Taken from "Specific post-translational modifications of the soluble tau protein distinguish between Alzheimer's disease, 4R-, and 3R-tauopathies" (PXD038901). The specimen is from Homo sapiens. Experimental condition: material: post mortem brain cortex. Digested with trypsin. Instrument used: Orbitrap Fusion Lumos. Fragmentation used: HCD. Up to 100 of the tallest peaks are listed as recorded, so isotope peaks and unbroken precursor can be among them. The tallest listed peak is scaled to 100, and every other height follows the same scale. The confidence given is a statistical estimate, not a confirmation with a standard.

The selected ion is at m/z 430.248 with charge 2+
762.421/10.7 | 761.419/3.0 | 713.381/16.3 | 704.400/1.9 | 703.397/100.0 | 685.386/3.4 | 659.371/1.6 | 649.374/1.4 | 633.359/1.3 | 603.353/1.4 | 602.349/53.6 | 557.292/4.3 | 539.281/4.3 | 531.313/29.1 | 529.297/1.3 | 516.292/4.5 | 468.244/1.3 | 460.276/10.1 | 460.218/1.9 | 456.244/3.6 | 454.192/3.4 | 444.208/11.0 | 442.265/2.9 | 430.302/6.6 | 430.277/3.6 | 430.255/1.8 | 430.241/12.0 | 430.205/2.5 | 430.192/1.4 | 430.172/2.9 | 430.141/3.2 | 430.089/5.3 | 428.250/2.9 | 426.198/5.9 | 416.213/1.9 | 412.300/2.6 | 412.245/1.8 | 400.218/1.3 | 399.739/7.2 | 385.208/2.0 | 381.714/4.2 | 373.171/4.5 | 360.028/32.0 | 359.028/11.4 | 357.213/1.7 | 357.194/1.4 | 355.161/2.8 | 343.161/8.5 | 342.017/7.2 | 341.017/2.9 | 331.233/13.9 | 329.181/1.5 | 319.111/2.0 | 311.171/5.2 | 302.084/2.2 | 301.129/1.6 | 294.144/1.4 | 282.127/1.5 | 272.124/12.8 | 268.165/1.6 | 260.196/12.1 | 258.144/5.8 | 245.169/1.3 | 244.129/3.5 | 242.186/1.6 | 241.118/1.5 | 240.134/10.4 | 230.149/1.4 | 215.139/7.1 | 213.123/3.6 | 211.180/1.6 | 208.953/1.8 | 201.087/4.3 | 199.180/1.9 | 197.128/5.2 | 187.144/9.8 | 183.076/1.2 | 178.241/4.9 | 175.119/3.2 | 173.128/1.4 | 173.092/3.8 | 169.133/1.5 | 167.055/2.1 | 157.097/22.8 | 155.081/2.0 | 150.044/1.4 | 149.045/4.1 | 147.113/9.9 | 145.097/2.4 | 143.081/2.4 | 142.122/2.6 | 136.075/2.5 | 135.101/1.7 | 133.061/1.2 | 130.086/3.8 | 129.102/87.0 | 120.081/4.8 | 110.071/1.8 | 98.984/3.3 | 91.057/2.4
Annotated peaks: 147.113: y1 +K | 703.397: y6 | 157.097: b2 +VG | 272.124: b3 +D | 343.161: b4 +A | 456.244: b5 +L | 713.381: b7 +KE | 357.194: b7++ | 130.086: y1-NH3 | 258.144: y2-H2O | 685.386: y6-H2O | 129.102: a2 | 244.129: a3 | 428.250: a5 | 242.186: LK internal | 442.265: ALKE internal | 704.400: y6 13C
Best candidate: VGDALKEK, 35%; alternatively ITADQALK, 35%; alternatively something unlisted, 30%